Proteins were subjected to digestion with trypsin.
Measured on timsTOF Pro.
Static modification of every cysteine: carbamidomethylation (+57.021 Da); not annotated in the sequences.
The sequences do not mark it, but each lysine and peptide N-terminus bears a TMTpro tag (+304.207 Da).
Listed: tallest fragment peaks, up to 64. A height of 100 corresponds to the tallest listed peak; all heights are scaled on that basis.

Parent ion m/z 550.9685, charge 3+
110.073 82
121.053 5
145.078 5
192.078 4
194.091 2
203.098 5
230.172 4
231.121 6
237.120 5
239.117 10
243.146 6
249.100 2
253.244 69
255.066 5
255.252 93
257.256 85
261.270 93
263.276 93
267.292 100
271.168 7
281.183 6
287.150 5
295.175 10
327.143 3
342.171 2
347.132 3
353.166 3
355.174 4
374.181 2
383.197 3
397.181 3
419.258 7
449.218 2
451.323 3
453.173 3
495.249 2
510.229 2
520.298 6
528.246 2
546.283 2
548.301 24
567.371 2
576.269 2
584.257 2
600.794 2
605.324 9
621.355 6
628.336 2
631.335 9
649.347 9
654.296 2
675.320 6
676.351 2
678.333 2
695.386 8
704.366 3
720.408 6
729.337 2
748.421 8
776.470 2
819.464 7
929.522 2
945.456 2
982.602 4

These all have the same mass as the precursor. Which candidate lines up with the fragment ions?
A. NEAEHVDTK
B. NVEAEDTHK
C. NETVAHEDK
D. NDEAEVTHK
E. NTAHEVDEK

Selected: C, NETVAHEDK. In terms of matched b and y ions, the counts are 4 for A, 3 for B, 8 for C, 3 for D and 5 for E.

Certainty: very strong, 99%
Assigned peaks: 110.073 = imm. H, 419.258 = b1, 451.323 = y1, 520.298 = a2, 548.301 = b2, 600.794 = b8²⁺, 621.355 = a3, 631.335 = b3-H2O, 649.347 = b3, 695.386 = y3, 748.421 = b4, 819.464 = b5